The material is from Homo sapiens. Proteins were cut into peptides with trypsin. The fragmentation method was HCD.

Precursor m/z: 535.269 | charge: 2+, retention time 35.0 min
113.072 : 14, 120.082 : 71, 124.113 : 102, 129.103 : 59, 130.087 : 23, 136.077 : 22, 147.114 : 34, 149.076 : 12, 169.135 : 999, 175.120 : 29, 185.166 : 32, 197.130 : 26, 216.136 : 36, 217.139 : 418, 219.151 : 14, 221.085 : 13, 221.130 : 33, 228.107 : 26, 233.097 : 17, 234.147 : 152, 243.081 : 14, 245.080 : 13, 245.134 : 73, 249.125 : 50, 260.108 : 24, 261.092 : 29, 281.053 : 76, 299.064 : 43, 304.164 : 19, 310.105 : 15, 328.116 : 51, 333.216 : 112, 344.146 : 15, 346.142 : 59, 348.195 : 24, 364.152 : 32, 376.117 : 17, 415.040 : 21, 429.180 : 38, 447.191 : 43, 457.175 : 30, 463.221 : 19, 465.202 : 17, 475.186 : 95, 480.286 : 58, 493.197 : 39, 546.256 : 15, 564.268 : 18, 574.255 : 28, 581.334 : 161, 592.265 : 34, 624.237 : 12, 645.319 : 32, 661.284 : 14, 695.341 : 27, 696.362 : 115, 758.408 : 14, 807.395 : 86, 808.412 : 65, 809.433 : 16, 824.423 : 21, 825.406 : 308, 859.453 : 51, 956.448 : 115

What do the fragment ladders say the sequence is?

The uncharged mass of the precursor at m/z 535.269 (2+) is 1068.523 Da.

y series, C-terminal residue first, counted from water plus a proton (19.018):
y1 147.114: +128.096 = K
y2 234.147: +87.033 = S
y3 333.216: +99.069 = V
y4 480.286: +147.070 = F
y5 581.334: +101.048 = T
y6 696.362: +115.028 = a mass that would fit D
y7 825.406: +129.044 = E
y8 956.448: +131.042 = M
What is left from the last y ion to MH+: 113.08 = L/I

These steps get as far as LME<115.028>TFVSK, leaving the gaps open. Leu and Ile weigh the same, so both are written L.

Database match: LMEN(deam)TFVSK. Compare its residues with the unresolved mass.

N(deam) accounts for the 115.028 gap (calc. 115.027).
Whole peptide: calculated 1068.516 Da, measured 1068.523.

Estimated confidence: 99%
Identified fragments: [(120.08, "immonium F"), (129.10, "y1-H2O"), (130.09, "y1-NH3"), (147.11, "y1"), (216.14, "y2-H2O"), (217.14, "a2"), (221.13, "internal-TF-CO"), (233.10, "internal-ME-CO"), (234.15, "y2"), (243.08, "internal-ME-H2O"), (245.08, "internal-EN(deam)"), (245.13, "b2"), (249.13, "internal-TF"), (261.09, "internal-ME"), (333.22, "y3"), (346.14, "internal-N(deam)TF-H2O"), (348.20, "internal-TFV"), (364.15, "internal-N(deam)TF"), (376.12, "internal-MEN(deam)"), (463.22, "internal-N(deam)TFV"), (480.29, "y4"), (493.20, "internal-EN(deam)TF"), (581.33, "y5"), (696.36, "y6"), (807.40, "y7-H2O"), (825.41, "y7"), (956.45, "y8")]